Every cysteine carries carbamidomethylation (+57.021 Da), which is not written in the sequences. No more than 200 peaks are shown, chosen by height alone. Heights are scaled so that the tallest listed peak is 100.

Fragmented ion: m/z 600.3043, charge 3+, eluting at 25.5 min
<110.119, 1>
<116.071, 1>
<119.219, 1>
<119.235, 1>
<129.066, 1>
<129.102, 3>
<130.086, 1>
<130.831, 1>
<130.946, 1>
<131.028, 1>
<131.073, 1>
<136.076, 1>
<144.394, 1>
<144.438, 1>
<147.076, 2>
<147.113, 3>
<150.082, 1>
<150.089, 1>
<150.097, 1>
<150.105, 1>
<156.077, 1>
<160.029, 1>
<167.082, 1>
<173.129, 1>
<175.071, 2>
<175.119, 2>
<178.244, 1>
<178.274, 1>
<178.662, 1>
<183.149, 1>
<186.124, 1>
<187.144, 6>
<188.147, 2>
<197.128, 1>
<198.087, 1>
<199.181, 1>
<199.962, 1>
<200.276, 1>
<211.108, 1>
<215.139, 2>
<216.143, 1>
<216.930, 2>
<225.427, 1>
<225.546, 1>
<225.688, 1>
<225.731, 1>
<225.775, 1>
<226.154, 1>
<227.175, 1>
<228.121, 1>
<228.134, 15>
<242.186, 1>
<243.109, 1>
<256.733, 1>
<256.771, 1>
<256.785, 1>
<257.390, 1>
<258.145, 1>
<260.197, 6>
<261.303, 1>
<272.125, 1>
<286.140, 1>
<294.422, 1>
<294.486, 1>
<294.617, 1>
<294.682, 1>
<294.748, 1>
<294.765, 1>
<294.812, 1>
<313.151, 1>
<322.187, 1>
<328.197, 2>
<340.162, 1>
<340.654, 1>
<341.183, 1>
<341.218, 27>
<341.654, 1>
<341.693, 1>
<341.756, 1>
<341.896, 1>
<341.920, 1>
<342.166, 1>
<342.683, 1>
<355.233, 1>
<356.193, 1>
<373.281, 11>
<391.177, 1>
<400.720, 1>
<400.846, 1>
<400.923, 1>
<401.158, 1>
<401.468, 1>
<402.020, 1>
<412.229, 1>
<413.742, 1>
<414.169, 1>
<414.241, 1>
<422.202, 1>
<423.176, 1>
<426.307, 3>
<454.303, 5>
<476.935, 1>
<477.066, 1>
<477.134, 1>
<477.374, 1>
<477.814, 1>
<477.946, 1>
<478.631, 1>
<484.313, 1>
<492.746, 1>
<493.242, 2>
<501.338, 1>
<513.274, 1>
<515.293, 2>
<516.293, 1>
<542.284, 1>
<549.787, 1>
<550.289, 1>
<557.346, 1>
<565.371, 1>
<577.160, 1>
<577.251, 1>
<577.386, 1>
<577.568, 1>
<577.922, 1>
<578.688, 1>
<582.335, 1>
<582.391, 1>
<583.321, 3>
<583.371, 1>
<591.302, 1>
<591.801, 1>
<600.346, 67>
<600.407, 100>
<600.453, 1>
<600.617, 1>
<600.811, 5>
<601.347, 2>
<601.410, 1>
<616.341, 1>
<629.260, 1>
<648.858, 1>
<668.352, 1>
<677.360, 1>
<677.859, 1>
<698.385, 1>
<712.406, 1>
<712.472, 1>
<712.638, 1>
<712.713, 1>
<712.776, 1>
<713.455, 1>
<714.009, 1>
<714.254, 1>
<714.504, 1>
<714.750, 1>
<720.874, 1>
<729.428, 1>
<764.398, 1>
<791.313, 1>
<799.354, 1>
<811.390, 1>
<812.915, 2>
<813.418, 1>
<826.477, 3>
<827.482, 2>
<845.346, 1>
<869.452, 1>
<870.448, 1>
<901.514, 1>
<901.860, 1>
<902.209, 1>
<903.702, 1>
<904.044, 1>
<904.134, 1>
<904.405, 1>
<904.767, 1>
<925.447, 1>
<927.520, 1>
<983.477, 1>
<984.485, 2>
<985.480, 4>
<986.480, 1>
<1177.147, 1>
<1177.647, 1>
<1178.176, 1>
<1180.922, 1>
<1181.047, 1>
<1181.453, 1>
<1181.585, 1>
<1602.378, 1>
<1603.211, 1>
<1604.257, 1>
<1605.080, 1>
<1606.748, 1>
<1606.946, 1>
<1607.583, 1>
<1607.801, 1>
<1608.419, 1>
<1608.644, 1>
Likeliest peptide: SSPSSPNQSTPLTPDRK
Conf.: 90%
Elemental formula: C74H123N23O29
Theoretical neutral mass: 1797.8857 Da
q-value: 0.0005
Protein match: Serine/threonine-protein phosphatase 2A 56 kDa regulatory subunit (A0A0F7SJ33)
Neutral mass: 1797.891 Da
Residues the ladder does not order: P6-S9, P14-R16
Peak identities:
m/z 129.10: y1-H2O
m/z 130.09: y1-NH3
m/z 147.08: a2
m/z 147.11: y1
m/z 175.07: b2
m/z 272.13: b3
m/z 413.74: y7++
m/z 414.24: y7++ M+1
m/z 515.29: y4
m/z 516.29: y4 M+1
m/z 542.28: y15+++
m/z 616.34: y5
m/z 668.35: y12-H2O++
m/z 677.36: y12++
m/z 677.86: y12++ M+1
m/z 720.87: y13++
m/z 729.43: y6
m/z 764.40: y14++
m/z 812.92: y15++
m/z 813.42: y15++ M+1
m/z 826.48: y7
m/z 827.48: y7 M+1
m/z 927.52: y8
m/z 1607.80: y15-NH3

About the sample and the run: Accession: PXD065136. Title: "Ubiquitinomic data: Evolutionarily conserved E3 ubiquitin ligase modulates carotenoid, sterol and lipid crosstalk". The sample under study is from Phaffia rhodozyma. Conditions of this sample: strain: CBS 6938; material: cells; time: 12 h culture; extract: K-ε-GG ubiquitin remnant peptide enrichment. Protease: trypsin. How were the spectra acquired? On Q Exactive HF-X, using HCD.